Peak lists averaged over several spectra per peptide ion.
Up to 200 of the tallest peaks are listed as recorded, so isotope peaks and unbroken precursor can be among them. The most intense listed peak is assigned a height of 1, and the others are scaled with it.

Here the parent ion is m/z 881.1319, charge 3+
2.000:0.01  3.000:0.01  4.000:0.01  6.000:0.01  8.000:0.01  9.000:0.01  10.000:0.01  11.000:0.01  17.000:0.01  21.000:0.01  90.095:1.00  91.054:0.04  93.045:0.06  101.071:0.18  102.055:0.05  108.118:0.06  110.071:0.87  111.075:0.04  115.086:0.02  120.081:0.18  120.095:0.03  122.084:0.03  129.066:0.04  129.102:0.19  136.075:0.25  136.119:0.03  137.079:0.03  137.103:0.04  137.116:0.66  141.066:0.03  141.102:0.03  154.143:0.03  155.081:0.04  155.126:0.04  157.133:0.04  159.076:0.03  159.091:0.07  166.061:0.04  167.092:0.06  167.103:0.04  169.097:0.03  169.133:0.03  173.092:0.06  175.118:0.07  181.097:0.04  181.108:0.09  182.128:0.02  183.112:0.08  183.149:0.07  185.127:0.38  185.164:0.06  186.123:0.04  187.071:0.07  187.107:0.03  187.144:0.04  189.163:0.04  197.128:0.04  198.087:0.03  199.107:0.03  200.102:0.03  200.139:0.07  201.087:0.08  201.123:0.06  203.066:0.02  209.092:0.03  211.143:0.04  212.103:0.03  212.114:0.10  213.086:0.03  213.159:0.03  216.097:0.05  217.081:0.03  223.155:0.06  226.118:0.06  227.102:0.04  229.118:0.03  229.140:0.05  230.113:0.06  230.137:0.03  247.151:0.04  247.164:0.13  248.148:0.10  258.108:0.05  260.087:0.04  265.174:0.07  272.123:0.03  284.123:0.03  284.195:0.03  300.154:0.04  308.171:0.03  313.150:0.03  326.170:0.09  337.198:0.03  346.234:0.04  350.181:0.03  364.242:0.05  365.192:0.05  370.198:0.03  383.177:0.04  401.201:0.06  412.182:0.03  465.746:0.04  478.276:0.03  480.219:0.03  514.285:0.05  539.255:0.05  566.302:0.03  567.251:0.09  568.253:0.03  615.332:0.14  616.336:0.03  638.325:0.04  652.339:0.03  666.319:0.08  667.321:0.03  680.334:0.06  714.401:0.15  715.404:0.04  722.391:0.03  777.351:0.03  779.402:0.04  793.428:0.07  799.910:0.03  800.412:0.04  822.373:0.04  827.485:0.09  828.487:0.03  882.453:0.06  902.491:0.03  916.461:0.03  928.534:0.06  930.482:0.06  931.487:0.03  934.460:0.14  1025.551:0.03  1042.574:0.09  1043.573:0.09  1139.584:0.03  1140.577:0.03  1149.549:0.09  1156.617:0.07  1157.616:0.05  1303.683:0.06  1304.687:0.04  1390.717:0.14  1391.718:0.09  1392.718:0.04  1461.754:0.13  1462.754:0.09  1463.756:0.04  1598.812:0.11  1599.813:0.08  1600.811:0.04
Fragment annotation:
m/z 101.07: Q immonium
m/z 110.07: H immonium
m/z 111.08: H immonium M+1
m/z 120.08: F immonium
m/z 185.13: y1
m/z 247.16: b2-H2O
m/z 248.15: b2-NH3
m/z 260.09: int(SDG)
m/z 265.17: b2
m/z 272.12: int(DGV)
m/z 300.15: y2
m/z 308.17: y5 2+
m/z 346.23: b3-H2O
m/z 364.24: b3
m/z 365.19: int(GVAH)
m/z 401.20: y3
m/z 465.75: b9 2+
m/z 514.29: y4
m/z 566.30: b5
m/z 615.33: y5
m/z 616.34: y5 M+1
m/z 714.40: y6
m/z 715.40: y6 M+1
m/z 722.39: b7
m/z 793.43: b8
m/z 799.91: y14 2+
m/z 800.41: b15 2+
m/z 827.49: y7
m/z 828.49: y7 M+1
m/z 902.49: a9
m/z 916.46: y16-NH3 2+
m/z 928.53: y8
m/z 930.48: b9
m/z 931.49: b9 M+1
m/z 1025.55: b10-H2O
m/z 1042.57: y9
m/z 1043.57: b10
m/z 1139.58: y21 2+
m/z 1156.62: y10
m/z 1157.62: y10 M+1
m/z 1303.68: y11
m/z 1304.69: y11 M+1
m/z 1390.72: y12
m/z 1391.72: y12 M+1
m/z 1392.72: y12 M+2
m/z 1461.75: y13
m/z 1462.75: y13 M+1
m/z 1463.76: y13 M+2
m/z 1598.81: y14
m/z 1599.81: y14 M+1
m/z 1600.81: y14 M+2
Putative peptide: K(+8)QVSDGVAHIHASFNNTIVTITDR(+10) 0.99
Modifications: a heavy SILAC label on K1 and a heavy SILAC label on R24 | Formula: C101[13C]12H183N29[15N]6O37 | Calculated monoisotopic mass: 2640.3739 Da | Cleavages seen: 20 of 23 | Residues the ladder does not order: K1-Q2, S4-D5, G6-V7

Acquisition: Derived from Escherichia coli. Fragmentation mode: HCD.